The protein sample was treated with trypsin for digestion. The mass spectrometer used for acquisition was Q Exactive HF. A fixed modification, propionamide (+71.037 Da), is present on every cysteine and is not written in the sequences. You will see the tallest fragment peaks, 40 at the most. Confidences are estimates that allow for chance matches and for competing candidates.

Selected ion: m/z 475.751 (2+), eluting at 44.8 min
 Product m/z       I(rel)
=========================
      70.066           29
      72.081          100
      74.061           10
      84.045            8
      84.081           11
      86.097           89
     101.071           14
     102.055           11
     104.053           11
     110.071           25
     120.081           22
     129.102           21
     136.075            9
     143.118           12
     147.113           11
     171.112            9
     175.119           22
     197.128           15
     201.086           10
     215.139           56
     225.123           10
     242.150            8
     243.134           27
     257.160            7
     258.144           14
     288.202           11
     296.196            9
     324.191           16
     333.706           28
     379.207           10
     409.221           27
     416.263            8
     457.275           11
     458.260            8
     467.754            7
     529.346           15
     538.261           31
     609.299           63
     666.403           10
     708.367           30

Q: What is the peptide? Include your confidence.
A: ELVAEFSR
Reliability: near certain, 99%

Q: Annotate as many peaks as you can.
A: 72.081 V immonium, 84.045 E-H2O immonium, 86.097 L/I immonium, 102.055 a1, 120.081 F immonium, 143.118 int. VA-CO, 171.112 int. VA, 175.119 y1, 201.086 int. AE, 215.139 a2, 225.123 b2-H2O, 243.134 b2, 324.191 b3-H2O, 409.221 y3, 538.261 y4, 609.299 y5, 708.367 y6

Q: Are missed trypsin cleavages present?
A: No, none.

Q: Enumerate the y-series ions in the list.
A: y1, y3, y4, y5 and y6.

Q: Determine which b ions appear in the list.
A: b2.

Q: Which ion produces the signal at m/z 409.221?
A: m/z 409.221 represents y3, namely the last 3 residues (FSR), charge 1+.